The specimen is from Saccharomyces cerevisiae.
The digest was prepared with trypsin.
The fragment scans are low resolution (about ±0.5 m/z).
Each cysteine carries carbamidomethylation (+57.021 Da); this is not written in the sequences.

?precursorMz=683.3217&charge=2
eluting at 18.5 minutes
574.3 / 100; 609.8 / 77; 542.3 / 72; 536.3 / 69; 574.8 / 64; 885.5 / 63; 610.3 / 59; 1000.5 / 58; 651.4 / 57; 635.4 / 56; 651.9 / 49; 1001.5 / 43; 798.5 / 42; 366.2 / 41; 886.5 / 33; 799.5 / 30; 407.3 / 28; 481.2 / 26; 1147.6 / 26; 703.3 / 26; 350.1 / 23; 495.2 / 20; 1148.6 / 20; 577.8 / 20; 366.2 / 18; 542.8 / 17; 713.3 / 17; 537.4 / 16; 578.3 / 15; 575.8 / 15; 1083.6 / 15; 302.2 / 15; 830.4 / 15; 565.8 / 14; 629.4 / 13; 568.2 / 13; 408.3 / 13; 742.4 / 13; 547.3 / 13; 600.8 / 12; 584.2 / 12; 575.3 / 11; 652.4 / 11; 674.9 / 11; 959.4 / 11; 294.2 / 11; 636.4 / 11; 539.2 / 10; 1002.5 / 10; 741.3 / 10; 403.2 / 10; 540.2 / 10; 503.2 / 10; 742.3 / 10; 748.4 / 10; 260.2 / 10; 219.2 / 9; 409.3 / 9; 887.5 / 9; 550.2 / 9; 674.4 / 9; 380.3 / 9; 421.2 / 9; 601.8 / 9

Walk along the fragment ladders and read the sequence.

The precursor, m/z 683.3217 with charge state 2+, has neutral mass 1364.629 Da.

y ladder, read from the C-terminal end, beginning with water plus a proton (19.018):
y2 260.2: +241.2 = possibly K/Q + L/I
y3 407.3: +147.1 = F
y4 536.3: +129.0 = E
y5 635.4: +99.1 = V
y6 798.5: +163.1 = Y
y7 885.5: +87.0 = S
y8 1000.5: +115.0 = D
y9 1147.6: +147.1 = possibly F, or M(+15.99)
From: last y ion; to: whole peptide (MH+); difference: 218.0 = possibly A + F, or A + M(+15.99), or M + S

The b ladder begins at 1.007 (a proton) and is read from the N-terminus:
b2 219.2: +218.2 = possibly A + F, or A + M(+15.99), or M + S
b3 366.2: +147.0 = possibly F, or M(+15.99)
b4 481.2: +115.0 = D
b5 568.2: +87.0 = S
b7 830.4: +262.2 = possibly D + F, or D + M(+15.99), or M + M, or V + Y
b8 959.4: +129.0 = E
(MH+ - H2O) less the final b ion: 388.2 = residues left unassigned

Reading, N- to C-terminus: [218.2 Da][147.0 Da]DSYVEF[241.2 Da] (unresolved stretches are given as masses).

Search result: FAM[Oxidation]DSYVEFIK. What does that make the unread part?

218.2 = FA (calculated 218.106)
147.0 = M[Oxidation] (calculated 147.035)
241.2 = IK (calculated 241.179)
The whole peptide comes to 1364.632 Da, against 1364.629 measured.

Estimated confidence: high
What each peak is: 219.2 b2, 260.2 y2, 366.2 b3, 407.3 y3, 481.2 b4, 536.3 y4, 537.4 y4+i, 550.2 b5-H2O, 568.2 b5, 574.3 y9²⁺, 609.8 y10²⁺, 635.4 y5, 636.4 y5+i, 674.4 precursor-H2O²⁺, 703.3 a6, 713.3 b6-H2O, 798.5 y6, 830.4 b7, 885.5 y7, 886.5 y7+i, 959.4 b8, 1000.5 y8, 1001.5 y8+i, 1147.6 y9, 1148.6 y9+i